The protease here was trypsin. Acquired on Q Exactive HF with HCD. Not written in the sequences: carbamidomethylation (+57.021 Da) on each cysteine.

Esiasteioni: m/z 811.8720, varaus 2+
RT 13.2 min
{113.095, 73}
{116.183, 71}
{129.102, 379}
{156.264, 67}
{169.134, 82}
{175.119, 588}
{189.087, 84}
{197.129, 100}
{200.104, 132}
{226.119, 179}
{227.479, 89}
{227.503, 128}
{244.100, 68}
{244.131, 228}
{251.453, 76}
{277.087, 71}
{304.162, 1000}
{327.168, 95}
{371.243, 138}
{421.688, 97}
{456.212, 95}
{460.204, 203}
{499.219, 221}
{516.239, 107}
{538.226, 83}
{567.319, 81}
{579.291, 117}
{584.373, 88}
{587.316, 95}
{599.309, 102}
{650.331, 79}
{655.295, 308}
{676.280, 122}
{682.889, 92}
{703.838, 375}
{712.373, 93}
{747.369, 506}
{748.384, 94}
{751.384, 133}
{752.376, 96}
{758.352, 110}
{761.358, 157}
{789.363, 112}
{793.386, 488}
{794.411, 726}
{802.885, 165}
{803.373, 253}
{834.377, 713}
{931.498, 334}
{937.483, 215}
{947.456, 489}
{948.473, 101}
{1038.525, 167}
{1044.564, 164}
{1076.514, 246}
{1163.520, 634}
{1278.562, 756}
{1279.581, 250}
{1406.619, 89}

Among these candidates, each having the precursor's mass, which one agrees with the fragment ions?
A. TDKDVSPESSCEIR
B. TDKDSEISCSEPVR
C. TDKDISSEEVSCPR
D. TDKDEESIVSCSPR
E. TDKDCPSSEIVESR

The answer is B. Matched b and y ions stand at 6 for A, 11 for B, 7 for C, 7 for D and 6 for E.

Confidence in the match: almost certain
Peak assignments:
175.119,y1
371.243,y3
587.316,y5
834.377,y7
947.456,y8
1076.514,y9
1278.562,y11
703.838,y12 2+
460.204,b4
676.280,b6
789.363,b7
327.168,b3-H2O
189.087,a2